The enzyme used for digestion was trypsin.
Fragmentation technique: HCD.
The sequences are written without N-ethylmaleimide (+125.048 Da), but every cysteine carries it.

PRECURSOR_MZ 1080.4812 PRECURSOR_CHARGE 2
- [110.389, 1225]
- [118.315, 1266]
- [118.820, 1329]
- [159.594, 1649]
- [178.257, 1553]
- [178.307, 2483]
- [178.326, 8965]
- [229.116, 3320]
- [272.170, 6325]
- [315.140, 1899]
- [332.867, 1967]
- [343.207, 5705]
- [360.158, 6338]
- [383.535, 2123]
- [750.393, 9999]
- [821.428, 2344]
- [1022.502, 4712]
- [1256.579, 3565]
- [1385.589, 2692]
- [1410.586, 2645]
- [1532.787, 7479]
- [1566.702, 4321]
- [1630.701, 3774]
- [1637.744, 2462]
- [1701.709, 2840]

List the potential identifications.
DLMVAGGMESM(+15.99)SNAPFYAPR
ID confidence: confident
Also possible: n/a

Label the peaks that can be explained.
* 272.17 = y2
* 343.21 = y3
* 750.39 = y6
* 821.43 = y7
* 1022.50 = y9
* 1256.58 = y11
* 1385.59 = y12
* 1630.70 = y15
* 1701.71 = y16
* 229.12 = b2
* 360.16 = b3
* 1410.59 = b14
* 1566.70 = y15-CH4SO

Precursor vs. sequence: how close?
Calculation gives m/z 1080.4816, hence an error of -0.3 ppm.

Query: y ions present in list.
y2, y3, y6, y7, y9, y11, y12, y15 and y16.

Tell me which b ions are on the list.
b2, b3 and b14.